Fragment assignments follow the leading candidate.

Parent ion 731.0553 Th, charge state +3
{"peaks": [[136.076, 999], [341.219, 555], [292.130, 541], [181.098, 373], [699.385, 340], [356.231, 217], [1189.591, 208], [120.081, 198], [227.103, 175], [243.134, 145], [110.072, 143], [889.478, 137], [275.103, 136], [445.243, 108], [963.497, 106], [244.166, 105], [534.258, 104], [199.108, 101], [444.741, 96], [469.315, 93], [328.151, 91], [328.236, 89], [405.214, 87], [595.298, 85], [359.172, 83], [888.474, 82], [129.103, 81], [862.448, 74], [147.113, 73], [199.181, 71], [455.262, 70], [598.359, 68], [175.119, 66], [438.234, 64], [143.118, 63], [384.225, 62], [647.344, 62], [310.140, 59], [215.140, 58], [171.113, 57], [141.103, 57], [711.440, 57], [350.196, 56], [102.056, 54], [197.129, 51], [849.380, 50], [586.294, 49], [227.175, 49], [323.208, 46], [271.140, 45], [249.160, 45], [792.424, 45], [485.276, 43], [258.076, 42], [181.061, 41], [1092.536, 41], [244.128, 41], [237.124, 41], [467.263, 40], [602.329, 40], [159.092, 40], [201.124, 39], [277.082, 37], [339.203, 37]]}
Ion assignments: {"y1": 147.113, "y2": 244.166, "y3": 341.219, "y3++": 171.113, "y4": 455.262, "y5": 602.329, "y6": 699.385, "y6++": 350.196, "y7": 862.448, "y8": 963.497, "y9": 1092.536, "y10": 1189.591, "y10++": 595.298, "b2": 292.130, "b3": 405.214, "b4": 534.258, "b5": 647.344, "b6": 889.478, "b6++": 445.243, "y1-H2O": 129.103, "y3-H2O": 323.208, "y4-NH3": 438.234, "y10-H2O++": 586.294, "b2-NH3": 275.103, "int(PE-CO)": 199.108, "int(LE-CO)": 215.140, "int(PE)": 227.103, "int(LE)": 243.134, "int(PET-H2O)": 310.140, "int(PET)": 328.151, "int(IK(gg)-CO)": 328.236, "int(IK(gg))": 356.231, "int(PFN)": 359.172, "int(EIK(gg)-H2O)": 467.263, "int(IK(gg)I)": 469.315, "int(EIK(gg))": 485.276, "int(LEIK(gg))": 598.359, "imm. E": 102.056, "imm. F": 120.081, "imm. Y": 136.076}
Top candidate: YQLEIK(gg)IPETYPFNPPK (confidence 0.99)
Formula: C104H155N23O29
Monoisotopic mass: 2190.1361 Da
Share of listed intensity explained: 77%
Source protein: Ubiquitin-conjugating enzyme E2 K (UBE2K, P61086)
Position in protein: 56-72
Order not shown by the fragments: Y1-Q2

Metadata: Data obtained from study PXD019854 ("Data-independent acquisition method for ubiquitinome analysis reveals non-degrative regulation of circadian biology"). The sample originates from Homo sapiens. Lysis in SDC buffer, reduction/alkylation, trypsin/LysC digestion; basic reversed-phase fractionation into 96 fractions concatenated into pools; K-ε-GG antibody diGly enrichment; nanoLC (50 cm C18) on Q Exactive HF-X, DDA Top12 HCD for library. Sample conditions: strain: U2OS; material: cells; treatment: MG132 (proteasome inhibitor); dose: 10 µM; time: 4 h; medium: DMEM with 10% fetal bovine serum; extract: diGly (K-ε-GG) antibody enrichment; fraction: pool P1. The peptides result from digestion with trypsin. Fragment ions were generated by HCD.